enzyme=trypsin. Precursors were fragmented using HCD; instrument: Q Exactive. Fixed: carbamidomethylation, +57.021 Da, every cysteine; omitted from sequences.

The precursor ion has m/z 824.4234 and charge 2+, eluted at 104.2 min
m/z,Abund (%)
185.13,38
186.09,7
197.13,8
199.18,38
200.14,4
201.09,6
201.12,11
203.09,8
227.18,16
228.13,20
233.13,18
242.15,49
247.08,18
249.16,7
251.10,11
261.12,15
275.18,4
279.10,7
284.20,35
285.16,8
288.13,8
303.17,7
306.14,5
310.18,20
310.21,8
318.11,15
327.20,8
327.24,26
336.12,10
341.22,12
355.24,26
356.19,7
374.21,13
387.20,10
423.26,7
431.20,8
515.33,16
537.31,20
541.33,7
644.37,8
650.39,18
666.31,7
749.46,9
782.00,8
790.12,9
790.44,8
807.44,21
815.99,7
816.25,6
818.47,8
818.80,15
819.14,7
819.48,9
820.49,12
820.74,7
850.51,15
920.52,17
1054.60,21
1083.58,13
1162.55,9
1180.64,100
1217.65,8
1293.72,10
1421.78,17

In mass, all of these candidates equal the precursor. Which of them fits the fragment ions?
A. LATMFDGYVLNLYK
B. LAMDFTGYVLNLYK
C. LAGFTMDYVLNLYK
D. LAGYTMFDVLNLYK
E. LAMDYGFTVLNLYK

(E)

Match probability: 0.90
Peak assignments: 310.18 y2 +YK | 423.26 y3 +L | 537.31 y4 +N | 650.39 y5 +L | 749.46 y6 +V | 850.51 y7 +T | 1054.60 y9 +GF | 1217.65 y10 +Y | 185.13 b2 +LA | 431.20 b4 +MD